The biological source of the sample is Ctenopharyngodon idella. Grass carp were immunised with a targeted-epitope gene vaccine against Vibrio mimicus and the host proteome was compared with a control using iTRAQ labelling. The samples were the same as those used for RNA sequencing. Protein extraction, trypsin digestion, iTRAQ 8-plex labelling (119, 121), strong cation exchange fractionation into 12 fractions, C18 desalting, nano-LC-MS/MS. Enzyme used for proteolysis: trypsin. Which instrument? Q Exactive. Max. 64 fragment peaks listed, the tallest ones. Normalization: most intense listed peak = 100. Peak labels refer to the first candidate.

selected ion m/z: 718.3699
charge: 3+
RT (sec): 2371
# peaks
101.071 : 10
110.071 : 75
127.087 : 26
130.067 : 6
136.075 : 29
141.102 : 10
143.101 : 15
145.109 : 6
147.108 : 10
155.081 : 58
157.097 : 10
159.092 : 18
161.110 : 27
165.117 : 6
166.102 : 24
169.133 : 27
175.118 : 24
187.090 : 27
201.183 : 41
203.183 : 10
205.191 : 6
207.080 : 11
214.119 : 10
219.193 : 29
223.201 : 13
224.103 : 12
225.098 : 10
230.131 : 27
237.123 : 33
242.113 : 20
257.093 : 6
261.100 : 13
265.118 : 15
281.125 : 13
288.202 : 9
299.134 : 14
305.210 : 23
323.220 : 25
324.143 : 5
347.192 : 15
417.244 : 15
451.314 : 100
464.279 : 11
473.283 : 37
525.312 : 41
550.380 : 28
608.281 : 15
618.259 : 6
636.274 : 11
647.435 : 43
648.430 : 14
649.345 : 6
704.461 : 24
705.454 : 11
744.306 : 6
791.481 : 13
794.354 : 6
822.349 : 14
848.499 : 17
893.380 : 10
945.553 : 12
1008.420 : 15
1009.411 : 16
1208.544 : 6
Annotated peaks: 451.314 is y1 +K(+304.21); 550.380 is y2 +V; 647.435 is y3 +P; 704.461 is y4 +G; 791.481 is y5 +S; 848.499 is y6 +G; 945.553 is y7 +P; 473.283 is y7++; 265.118 is b2 +TY; 636.274 is b5 +FSH; 822.349 is b6 +W; 893.380 is b7 +A; 1008.420 is b8 +D; 1208.544 is b10 +LS; 464.279 is y7-H2O++; 618.259 is b5-H2O; 237.123 is a2; 608.281 is a5; 794.354 is a6; 127.087 is internal-PG-CO; 155.081 is internal-PG; 224.103 is internal-SPG-H2O; 225.098 is internal-SH; 242.113 is internal-SPG; 299.134 is internal-PGSG; 324.143 is internal-HW; 110.071 is imm H; 136.075 is imm Y; 159.092 is imm W; 305.210 is whole tag
Assignment: TYFSHWADLSPGSGPVK(+304.21)
Posterior probability: 0.99
Runners-up: none
Modifications: an iTRAQ 8-plex tag on K17
Formula: C93[13C]7H145N24[15N]O28
Matched intensity: 57%
Bonds covered: 12 of 16
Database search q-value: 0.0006
Organism: Ctenopharyngodon idella